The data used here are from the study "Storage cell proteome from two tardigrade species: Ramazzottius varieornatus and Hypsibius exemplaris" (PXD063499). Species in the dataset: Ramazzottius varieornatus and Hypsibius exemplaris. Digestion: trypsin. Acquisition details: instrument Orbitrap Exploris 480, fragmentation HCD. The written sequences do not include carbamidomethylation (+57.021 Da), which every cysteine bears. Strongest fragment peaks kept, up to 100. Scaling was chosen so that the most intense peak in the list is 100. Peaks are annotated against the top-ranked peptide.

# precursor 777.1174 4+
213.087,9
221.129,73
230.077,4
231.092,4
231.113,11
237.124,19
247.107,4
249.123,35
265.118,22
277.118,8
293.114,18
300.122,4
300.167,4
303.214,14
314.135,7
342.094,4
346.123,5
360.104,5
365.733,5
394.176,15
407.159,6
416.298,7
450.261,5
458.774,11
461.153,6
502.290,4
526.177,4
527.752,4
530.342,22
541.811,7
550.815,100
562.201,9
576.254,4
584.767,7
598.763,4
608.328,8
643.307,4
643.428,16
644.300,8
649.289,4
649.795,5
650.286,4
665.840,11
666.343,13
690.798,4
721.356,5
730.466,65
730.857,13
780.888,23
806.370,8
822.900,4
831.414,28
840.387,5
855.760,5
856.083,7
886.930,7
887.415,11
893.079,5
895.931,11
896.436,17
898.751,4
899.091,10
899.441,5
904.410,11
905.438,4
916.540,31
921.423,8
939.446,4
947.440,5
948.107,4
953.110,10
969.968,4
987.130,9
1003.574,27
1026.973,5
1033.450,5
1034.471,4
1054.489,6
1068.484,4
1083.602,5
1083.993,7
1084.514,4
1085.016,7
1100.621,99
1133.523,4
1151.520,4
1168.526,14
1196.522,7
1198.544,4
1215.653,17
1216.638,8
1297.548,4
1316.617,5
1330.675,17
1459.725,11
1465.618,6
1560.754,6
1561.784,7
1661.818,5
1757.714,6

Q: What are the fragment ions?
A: y2 at 303.214; y3 at 416.298; y4 at 530.342; y5 at 643.428; y6 at 730.466; y6 2+ at 365.733; y7 at 916.540; y7 2+ at 458.774; y8 at 1003.574; y8 2+ at 502.290; y9 at 1100.621; y9 2+ at 550.815; y10 at 1215.653; y10 2+ at 608.328; y11 at 1330.675; y11 2+ at 665.840; y12 at 1459.725; y13 at 1560.754; y13 2+ at 780.888; y14 at 1661.818; y14 2+ at 831.414; y15 2+ at 895.931; y18 2+ at 1083.993; y19 2+ at 1133.523; y22 3+ at 855.760; y23 3+ at 898.751; y24 3+ at 953.110; b2 at 249.123; b7 at 840.387; b8 at 939.446; b9 at 1054.489; b9 2+ at 527.752; b10 at 1168.526; b10 2+ at 584.767; y7-NH3 2+ at 450.261; y9-NH3 at 1083.602; y9-H2O 2+ at 541.811; y12-H2O 2+ at 721.356; y14-NH3 2+ at 822.900; y15-H2O 2+ at 886.930; y15-NH3 2+ at 887.415; b2-H2O at 231.113; b3-H2O at 394.176; b10-NH3 at 1151.520; b10-NH3 2+ at 576.254; b11-H2O 2+ at 649.289; b11-NH3 2+ at 649.795; a2 at 221.129; internal DP at 213.087; internal DN at 230.077; internal TY-CO at 237.124; internal TY-H2O at 247.107; internal TY at 265.118; internal FE at 277.118; internal YE at 293.114; internal NGK at 300.167; internal EDD-H2O at 342.094; internal TED at 346.123; internal EDD at 360.104; internal YEN at 407.159; internal TEDD at 461.153; y11 2+ isotope at 666.343; y15 2+ isotope at 896.436; y23 3+ isotope at 899.091

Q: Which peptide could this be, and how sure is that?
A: FTYENGKVDNFETTEDDPSWSINIKR
Conf.: 0.99
Other candidates: -

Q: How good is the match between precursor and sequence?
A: Since the calculated m/z is 777.1164, the error works out to +1.3 ppm.

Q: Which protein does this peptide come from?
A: Vitellogenin (RvY_01073-1, A0A1D1UL42, Ramazzottius varieornatus), residues 143 to 168.

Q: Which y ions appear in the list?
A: y2, y3, y4, y5, y6, y7, y8, y9, y10, y11, y12, y13, y14, y15, y18, y19, y22, y23 and y24.

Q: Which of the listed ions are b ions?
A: b2, b7, b8, b9 and b10.